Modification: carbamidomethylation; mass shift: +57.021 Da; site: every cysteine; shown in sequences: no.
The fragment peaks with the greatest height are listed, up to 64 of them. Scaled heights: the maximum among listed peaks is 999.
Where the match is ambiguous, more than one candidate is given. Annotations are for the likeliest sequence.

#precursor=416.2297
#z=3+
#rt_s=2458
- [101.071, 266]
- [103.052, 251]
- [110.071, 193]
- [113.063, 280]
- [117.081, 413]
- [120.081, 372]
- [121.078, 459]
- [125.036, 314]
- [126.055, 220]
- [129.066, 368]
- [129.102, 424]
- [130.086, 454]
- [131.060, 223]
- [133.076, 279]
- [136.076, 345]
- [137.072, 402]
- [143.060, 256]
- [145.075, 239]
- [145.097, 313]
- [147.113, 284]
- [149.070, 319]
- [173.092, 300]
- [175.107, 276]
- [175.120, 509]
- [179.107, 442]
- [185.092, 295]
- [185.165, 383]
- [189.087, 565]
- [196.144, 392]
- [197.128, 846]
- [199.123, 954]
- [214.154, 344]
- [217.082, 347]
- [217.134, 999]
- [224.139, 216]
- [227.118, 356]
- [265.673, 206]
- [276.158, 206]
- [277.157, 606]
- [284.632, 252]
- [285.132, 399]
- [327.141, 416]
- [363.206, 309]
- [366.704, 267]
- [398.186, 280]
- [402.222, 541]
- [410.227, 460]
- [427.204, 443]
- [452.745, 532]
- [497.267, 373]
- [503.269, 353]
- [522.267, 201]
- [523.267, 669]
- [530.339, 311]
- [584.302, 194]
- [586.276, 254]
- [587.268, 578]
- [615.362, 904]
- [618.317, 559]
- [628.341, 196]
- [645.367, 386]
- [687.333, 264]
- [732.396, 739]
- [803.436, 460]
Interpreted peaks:
* 101.071 = a1
* 129.102 = y1-18
* 130.086 = y1-17
* 147.113 = y1
* 214.154 = a2
* 224.139 = b2-18
* 265.673 = y4(2+)
* 366.704 = y6(2+)
* 402.222 = y7(2+)
* 410.227 = p-18(3+)
* 452.745 = y8(2+)
* 497.267 = b5-18
* 503.269 = y9(2+)
* 530.339 = y4
* 584.302 = b6-18
* 628.341 = y5-17
* 645.367 = y5
* 732.396 = y6
* 803.436 = y7
Call: QITTASDNLRK
Probability correct: 99%
Modifications: none | Molecular formula: C51H91N17O19 | Precursor error: -0.4 ppm | Intensity explained: 28% | Bond coverage: 7 of 10 | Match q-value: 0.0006 | From protein: Uncharacterized protein (LOC112291799, A0A2K1JIX3) | Precursor neutral mass: 1245.667 Da | Order taken from the database: Q1-I2, N8-R10

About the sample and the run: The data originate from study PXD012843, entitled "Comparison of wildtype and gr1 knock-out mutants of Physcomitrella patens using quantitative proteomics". Organism(s): Physcomitrium patens. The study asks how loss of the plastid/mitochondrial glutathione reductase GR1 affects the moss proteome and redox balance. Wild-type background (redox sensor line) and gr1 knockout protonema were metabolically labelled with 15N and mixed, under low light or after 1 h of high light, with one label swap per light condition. Enzyme used for proteolysis: trypsin. The instrument was Q Exactive, and the fragmentation method was HCD.